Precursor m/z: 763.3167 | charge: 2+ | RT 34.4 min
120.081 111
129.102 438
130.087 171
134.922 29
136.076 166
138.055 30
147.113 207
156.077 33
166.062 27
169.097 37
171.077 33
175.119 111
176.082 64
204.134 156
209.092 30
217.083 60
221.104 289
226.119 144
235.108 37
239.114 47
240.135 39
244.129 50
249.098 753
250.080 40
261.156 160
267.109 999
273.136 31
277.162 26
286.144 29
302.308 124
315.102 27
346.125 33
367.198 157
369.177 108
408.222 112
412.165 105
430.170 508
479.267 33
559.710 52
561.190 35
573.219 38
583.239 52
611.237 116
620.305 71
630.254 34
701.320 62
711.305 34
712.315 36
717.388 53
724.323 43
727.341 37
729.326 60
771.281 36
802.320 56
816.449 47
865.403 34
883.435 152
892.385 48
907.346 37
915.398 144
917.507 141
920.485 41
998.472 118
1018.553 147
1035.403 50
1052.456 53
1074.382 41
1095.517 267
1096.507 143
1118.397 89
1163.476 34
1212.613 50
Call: TDEQHLC(cam)PDFNK plus a sodium ion in place of a proton (+21.982 Da), site not determined
How sure: good, 90%
Source protein: Mucin-2 (Fcgbpl1, E9PVG8)
Taxon: Mus musculus
Assignments: 120.081 -> imm(F), 129.102 -> y1-H2O, 130.087 -> y1-NH3, 147.113 -> y1, 217.083 -> b2, 244.129 -> y2-NH3, 261.156 -> y2, 346.125 -> b3, 408.222 -> y3, 559.710 -> b9^2, 611.237 -> b5, 724.323 -> b6, 802.320 -> y6, 915.398 -> y7, 1052.456 -> y8, 1118.397 -> b9, 1163.476 -> y9-NH3

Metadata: The analysed material came from Mus musculus. Recorded for this sample: material: prostate; treatment: untreated; time: 8 weeks. The digesting enzyme was trypsin. Instrument and fragmentation method: Q Exactive, HCD.